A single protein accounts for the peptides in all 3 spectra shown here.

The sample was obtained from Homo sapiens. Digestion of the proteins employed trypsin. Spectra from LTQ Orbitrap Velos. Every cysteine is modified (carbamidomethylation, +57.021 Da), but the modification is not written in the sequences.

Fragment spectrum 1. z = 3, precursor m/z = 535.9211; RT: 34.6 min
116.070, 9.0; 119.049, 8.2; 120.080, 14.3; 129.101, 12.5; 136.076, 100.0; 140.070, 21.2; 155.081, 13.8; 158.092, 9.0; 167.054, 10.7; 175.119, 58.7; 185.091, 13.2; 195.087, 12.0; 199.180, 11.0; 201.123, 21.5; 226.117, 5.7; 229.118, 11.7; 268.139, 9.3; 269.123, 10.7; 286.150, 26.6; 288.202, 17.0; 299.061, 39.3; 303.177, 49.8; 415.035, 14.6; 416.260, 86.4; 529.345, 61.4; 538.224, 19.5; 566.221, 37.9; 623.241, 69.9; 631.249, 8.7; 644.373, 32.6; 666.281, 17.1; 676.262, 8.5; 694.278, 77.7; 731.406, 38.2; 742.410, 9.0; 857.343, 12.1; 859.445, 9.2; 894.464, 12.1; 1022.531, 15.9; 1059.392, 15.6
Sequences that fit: {"ETSEHGAYSDLLQR": 0.99}
Annotated peaks: imm Y 136.076 | y1-NH3 158.092 | y1 175.119 | int(HG) 195.087 | int(DL-CO) 201.123 | int(DL) 229.118 | y2-NH3 286.150 | y2 303.177 | y3 416.260 | y4 529.345 | b5-H2O 566.221 | b6-H2O 623.241 | y5 644.373 | b7-H2O 694.278 | y6 731.406 | b8-H2O 857.343 | y7 894.464 | y9 1022.531 | b10-H2O 1059.392

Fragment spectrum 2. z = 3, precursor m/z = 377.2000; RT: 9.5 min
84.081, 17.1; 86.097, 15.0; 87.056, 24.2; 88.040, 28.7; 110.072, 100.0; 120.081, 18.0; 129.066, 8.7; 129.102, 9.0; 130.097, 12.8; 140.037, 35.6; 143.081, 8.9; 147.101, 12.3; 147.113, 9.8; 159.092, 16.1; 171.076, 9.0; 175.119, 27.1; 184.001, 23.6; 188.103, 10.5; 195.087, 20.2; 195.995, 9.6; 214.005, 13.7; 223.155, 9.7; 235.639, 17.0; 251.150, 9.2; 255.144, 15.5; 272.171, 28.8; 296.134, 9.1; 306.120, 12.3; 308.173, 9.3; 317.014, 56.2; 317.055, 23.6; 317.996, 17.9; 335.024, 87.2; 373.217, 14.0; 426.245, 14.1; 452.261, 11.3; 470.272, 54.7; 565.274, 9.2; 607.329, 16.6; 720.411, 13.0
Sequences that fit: {"NTGHLHPTPR": 0.99}
Annotated peaks: imm L/I 86.097 | a1 87.056 | imm H 110.072 | y1 175.119 | a2 188.103 | int(GH) 195.087 | int(HL-CO) 223.155 | y4 2+ 235.639 | int(HL) 251.150 | y2-NH3 255.144 | y2 272.171 | int(TGH) 296.134 | int(GHL) 308.173 | y3 373.217 | y4-H2O 452.261 | y4 470.272 | y5 607.329 | y6 720.411

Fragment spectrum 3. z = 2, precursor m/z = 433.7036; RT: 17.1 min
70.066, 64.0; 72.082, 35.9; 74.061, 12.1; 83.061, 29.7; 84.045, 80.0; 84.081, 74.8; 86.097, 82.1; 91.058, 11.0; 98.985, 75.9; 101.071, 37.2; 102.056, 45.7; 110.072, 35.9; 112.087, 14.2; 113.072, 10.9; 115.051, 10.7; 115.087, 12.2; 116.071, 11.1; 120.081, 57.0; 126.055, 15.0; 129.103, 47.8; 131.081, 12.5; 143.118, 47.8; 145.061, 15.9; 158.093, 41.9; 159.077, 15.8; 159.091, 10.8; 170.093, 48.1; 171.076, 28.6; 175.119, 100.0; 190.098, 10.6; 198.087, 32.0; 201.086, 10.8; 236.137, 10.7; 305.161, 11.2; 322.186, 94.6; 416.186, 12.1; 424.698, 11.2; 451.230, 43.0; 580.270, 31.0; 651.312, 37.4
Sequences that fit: {"QSAEEFR": 0.99}
Annotated peaks: imm E-H2O 84.045 | a1 101.071 | imm E 102.056 | imm R-NH3 112.087 | imm F 120.081 | y1-NH3 158.093 | y1 175.119 | b2-H2O 198.087 | y2-NH3 305.161 | y2 322.186 | precursor-H2O 2+ 424.698 | y3 451.230 | y4 580.270 | y5 651.312

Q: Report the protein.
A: Isoform 3 of Dystonin (DST, Q03001-3).